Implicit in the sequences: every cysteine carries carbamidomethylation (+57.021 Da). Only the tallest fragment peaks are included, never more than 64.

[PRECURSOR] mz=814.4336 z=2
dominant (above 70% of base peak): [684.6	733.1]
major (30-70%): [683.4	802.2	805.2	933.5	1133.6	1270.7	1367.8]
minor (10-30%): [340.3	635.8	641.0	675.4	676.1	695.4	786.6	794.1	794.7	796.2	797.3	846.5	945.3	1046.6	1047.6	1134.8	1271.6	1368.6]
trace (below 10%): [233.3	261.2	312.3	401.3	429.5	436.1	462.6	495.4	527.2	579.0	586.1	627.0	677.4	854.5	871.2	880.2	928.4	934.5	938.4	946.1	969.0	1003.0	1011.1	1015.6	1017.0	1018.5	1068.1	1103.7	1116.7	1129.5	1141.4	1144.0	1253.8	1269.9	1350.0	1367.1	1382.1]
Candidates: {"YPPHSLSYPVQIAR": "high, 99%"}
Modifications: none; Elemental formula: C76H114N20O20; Calculated mass: 1626.8518 Da; Intensity explained: 64%; Bond coverage: 8 of 13; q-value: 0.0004; Protein's organism: Homo sapiens; Residues the ladder does not order: P9-R14
What each peak is: y6 at 683.4, y7 at 846.5, y8 at 933.5, y9 at 1046.6, y10 at 1133.6, y11 at 1270.7, y12 at 1367.8, y12^2+ at 684.6, y13^2+ at 733.1, b2 at 261.2, b4 at 495.4, b6 at 695.4, b8 at 945.3, y10-NH3 at 1116.7, y12-H2O^2+ at 675.4, b3-H2O at 340.3, b6-H2O at 677.4, b8-NH3 at 928.4, a2 at 233.3, y11^2+ or b11^2+ at 635.8, p-H2O^2+ at 805.2, y8 M+1 at 934.5, b8 M+1 at 946.1, y9 M+1 at 1047.6, y10 M+1 at 1134.8, y11 M+1 at 1271.6

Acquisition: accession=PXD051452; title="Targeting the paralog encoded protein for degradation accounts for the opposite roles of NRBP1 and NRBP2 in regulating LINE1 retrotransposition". Taxon: Homo sapiens. CHAPS lysis, anti-NRBP1/2 or IgG immunoprecipitation on Protein G Dynabeads, 4–12% Bis-Tris gel, in-gel trypsin digestion; nanoLC C18 on LTQ Orbitrap XL (TOP5) or Orbitrap Elite (TOP25), data-dependent acquisition. Conditions of this sample: strain: MCF-7; material: cells; extract: immunoprecipitate, in-gel trypsin digest. Protein digestion was performed with trypsin. Fragment m/z values are accurate only to about 0.5.